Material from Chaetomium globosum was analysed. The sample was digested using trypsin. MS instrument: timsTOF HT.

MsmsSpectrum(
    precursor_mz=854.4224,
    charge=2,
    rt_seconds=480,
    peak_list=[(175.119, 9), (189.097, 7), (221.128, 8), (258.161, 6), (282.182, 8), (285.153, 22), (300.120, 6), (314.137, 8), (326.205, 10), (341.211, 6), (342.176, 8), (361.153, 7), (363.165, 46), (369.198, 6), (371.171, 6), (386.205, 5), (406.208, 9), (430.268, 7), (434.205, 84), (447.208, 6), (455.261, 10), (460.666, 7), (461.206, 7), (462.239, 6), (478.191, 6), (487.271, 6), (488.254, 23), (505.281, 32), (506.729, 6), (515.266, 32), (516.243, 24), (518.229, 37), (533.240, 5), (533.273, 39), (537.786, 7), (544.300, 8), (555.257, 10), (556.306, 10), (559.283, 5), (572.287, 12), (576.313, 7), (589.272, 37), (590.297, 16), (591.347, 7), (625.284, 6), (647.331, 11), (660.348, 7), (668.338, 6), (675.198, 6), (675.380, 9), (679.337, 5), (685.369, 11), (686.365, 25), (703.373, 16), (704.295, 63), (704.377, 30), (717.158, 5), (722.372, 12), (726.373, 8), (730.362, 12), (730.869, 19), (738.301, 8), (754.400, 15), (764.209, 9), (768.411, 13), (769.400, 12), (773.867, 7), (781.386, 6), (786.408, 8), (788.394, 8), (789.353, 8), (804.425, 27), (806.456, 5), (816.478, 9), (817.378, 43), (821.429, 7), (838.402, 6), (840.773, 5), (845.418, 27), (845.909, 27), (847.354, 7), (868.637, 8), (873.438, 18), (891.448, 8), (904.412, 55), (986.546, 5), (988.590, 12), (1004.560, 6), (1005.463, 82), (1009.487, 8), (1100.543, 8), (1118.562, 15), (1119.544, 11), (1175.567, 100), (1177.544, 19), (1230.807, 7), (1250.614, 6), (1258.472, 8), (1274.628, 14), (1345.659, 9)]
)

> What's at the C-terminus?
The residue is arginine (R).

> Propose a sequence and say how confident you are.
#1 TFNAVGLTSLDAGGNDR	99%

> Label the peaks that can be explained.
175.119 = y1; 221.128 = a2; 342.176 = int NAVG; 363.165 = b3; 406.208 = a4; 434.205 = b4; 461.206 = y4; 505.281 = a5; 515.266 = b5-H2O; 516.243 = b5-NH3; 518.229 = y5; 533.273 = b5; 572.287 = b6-H2O; 589.272 = y6; 590.297 = b6; 675.380 = a7; 685.369 = b7-H2O; 703.373 = b7; 704.295 = y7; 730.362 = y15++; 730.869 = y15++ isotope; 786.408 = b8-H2O; 804.425 = b8; 817.378 = y8; 845.418 = precursor-H2O++; 845.909 = precursor-NH3++; 873.438 = b9-H2O; 891.448 = b9; 904.412 = y9; 986.546 = b10-H2O; 1004.560 = b10; 1005.463 = y10; 1100.543 = y11-H2O; 1118.562 = y11; 1175.567 = y12; 1274.628 = y13; 1345.659 = y14

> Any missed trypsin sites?
No site was missed.

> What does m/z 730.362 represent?
You are looking at y15++ at m/z 730.362, which corresponds to the last 15 residues (NAVGLTSLDAGGNDR), charge 2+.

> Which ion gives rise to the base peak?
m/z 1175.567, ion y12, the last 12 residues (GLTSLDAGGNDR), charge 1+.